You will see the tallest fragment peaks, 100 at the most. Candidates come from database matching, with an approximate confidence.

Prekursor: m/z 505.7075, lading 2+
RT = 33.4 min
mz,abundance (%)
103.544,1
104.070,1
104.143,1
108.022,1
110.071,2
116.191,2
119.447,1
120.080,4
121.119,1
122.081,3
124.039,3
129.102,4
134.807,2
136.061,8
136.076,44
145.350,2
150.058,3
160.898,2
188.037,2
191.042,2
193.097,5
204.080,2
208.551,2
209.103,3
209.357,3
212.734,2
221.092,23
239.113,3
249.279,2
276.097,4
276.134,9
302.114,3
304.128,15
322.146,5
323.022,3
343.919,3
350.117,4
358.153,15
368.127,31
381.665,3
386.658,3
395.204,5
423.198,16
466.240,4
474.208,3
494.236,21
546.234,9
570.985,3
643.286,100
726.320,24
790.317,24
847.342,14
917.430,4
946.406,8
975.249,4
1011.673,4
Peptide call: YGM[Oxidation]PSTHAM
Estimated probability: 0.99
Calculated monoisotopic mass: 1009.3997 Da
Share of listed intensity explained: 77%
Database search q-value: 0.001
Source protein: Sphingosine-1-phosphate phosphatase 2 (SGPP2, Q8IWX5)
Fragment ions: imm H at 110.071, imm Y at 136.076, y1 at 150.058, a2 at 193.097, HA internal at 209.103, b2 at 221.092, TH internal at 239.113, GM[Oxidation]P internal at 302.114, b3-64 at 304.128, y6^2+ at 322.146, b3-18 at 350.117, y3 at 358.153, b3 at 368.127, b7-18^2+ at 386.658, PSTH internal at 423.198, PSTHA internal at 494.236, y5 at 546.234, y6 at 643.286, y7-64 at 726.320, b7 at 790.317, y8 at 847.342

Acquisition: In terms of species, the sample is from Homo sapiens. No protease was added before measurement. Instrument of acquisition: Orbitrap Fusion Lumos.